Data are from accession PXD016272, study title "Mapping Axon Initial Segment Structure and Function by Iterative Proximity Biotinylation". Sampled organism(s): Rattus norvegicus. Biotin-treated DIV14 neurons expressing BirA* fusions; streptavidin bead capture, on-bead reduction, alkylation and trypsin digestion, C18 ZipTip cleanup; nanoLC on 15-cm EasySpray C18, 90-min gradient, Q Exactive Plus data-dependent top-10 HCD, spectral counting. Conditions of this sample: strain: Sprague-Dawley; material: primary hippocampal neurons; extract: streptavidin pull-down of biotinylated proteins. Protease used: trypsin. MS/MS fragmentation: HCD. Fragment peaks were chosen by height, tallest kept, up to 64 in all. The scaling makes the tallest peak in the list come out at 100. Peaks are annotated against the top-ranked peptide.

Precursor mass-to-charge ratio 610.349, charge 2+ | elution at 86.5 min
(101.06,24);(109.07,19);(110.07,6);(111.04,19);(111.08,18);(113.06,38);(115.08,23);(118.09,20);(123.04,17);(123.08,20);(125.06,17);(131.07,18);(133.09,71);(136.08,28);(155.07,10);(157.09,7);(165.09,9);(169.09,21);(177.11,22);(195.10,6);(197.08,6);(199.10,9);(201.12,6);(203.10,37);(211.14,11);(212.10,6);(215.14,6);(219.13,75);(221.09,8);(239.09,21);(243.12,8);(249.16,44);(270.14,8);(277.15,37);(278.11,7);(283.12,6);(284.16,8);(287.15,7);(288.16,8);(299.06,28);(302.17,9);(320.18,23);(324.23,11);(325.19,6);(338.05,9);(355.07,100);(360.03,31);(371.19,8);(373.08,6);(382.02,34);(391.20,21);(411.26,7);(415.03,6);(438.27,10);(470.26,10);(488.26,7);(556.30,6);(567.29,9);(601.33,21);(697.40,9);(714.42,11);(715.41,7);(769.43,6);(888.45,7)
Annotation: [(118.09, "y1 +V"), (219.13, "y2 +T"), (320.18, "y3 +T"), (277.15, "b2 +IY"), (391.20, "b3 +N"), (488.26, "b4 +P"), (601.33, "b5 +L"), (714.42, "b6 +L"), (201.12, "y2-18"), (302.17, "y3-18"), (697.40, "b6-17"), (249.16, "a2"), (270.14, "internal-SVT-18"), (288.16, "internal-SVT"), (324.23, "internal-PLL"), (325.19, "internal-NPL"), (411.26, "internal-PLLS"), (438.27, "internal-NPLL"), (136.08, "imm. Y")]
Top hit: IYNPLLSVTTV
Conf.: firm, 99%
Other candidates: nothing close
Modifications: none; Monoisotopic mass: 1218.6860 Da; Share of listed intensity explained: 32%; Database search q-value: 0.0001; Observed mass: 1218.683 Da; Order taken from the database: I1-Y2, S7-V8